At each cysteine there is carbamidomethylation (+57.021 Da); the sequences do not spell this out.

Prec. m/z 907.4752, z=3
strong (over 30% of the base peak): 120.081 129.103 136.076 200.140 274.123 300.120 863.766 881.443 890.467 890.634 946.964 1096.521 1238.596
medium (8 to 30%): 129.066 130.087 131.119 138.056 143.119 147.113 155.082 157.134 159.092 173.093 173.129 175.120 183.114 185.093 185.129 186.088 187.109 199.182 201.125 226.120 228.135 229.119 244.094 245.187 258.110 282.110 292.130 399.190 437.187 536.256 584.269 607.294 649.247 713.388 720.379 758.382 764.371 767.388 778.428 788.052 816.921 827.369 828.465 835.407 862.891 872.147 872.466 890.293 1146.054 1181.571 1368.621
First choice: ALKDIEDFYHTSIVEMPSDVANLI
Certainty: fairly high
Molecular formula: C122H190N28O40S; Calculated mass: 2719.3415 Da; Precursor mass error: +22.9 ppm; Cleavages seen: 9 of 23; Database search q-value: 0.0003; From protein: Eukaryotic initiation factor 4A (692781, Q1HPW2); Residues: 397-420; Protein's organism: Bombyx mori
Assigned peaks: 136.076 = imm. Y, 120.081 = imm. F, 881.443 = b15^2, 946.964 = b16^2, 300.120 = int. PSD, 1238.596 = b22^2, 1096.521 = b19^2, 245.187 = y2, 157.134 = a2, 282.110 = int. PSD-H2O, 816.921 = b14^2, 1146.054 = b20^2, 1181.571 = b21^2, 584.269 = int. PSDVAN, 767.388 = b13^2, 758.382 = b13-H2O^2, 399.190 = int. PSDV, 185.129 = b2, 713.388 = y7-H2O

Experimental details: The sample was prepared from Bombyx mori. Silkworm proteins, HILIC-enriched and trypsin-digested in solution (or gel bands in-gel digested), run on an Ultimate 3000 nano-HPLC with PepMap precolumn and a Q Exactive HF by LC-MS/MS. Conditions of this sample: extract: HILIC glycopeptide enrichment, trypsin in-solution digest. Proteins were cut into peptides with trypsin. Spectra from Q Exactive HF, fragmentation method HCD.